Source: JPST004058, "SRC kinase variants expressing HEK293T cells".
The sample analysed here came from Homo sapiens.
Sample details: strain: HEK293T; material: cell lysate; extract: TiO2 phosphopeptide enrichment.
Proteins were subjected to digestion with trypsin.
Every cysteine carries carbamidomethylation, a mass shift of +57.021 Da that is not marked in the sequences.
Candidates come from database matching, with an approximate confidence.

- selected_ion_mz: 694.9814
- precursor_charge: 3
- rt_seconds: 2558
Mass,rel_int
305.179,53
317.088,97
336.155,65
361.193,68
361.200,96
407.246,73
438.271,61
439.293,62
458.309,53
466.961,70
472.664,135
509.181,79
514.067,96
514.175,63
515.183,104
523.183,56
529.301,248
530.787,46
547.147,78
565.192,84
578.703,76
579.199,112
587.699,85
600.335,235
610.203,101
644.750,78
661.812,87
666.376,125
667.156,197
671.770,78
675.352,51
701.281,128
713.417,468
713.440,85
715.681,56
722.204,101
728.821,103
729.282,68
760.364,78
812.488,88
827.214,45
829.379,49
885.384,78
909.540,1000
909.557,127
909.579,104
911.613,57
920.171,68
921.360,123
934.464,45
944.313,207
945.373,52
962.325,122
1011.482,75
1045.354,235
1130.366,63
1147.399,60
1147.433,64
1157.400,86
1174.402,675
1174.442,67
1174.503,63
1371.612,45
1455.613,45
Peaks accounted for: 529.301 (y5); 600.335 (y6); 713.417 (y7); 812.488 (y8); 909.540 (y9); 361.200 (b3); 701.281 (b5); 944.313 (b6); 472.664 (b6^2); 1045.354 (b7); 523.183 (b7^2); 1174.402 (b8); 587.699 (b8^2); 514.175 (b7-H2O^2); 578.703 (b8-H2O^2); 579.199 (b8-NH3^2); 438.271 (internal-PVIAG)
Assignment: RFGPY[Phospho]Y[Phospho]TEPVIAGLDPK - very high
Modifications: phosphorylation on Y5 and phosphorylation on Y6; Molecular formula: C91H137N21O31P2; Monoisotopic mass: 2081.9265 Da; Precursor error: -2.0 ppm; Share of listed intensity explained: 52%; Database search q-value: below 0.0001; Protein match: Proteasome subunit beta type-3 (PSMB3, P49720); Position in protein: 99-115; Observed mass: 2081.922 Da; Order not shown by the fragments: R1-G3, P4-Y5, G13-K17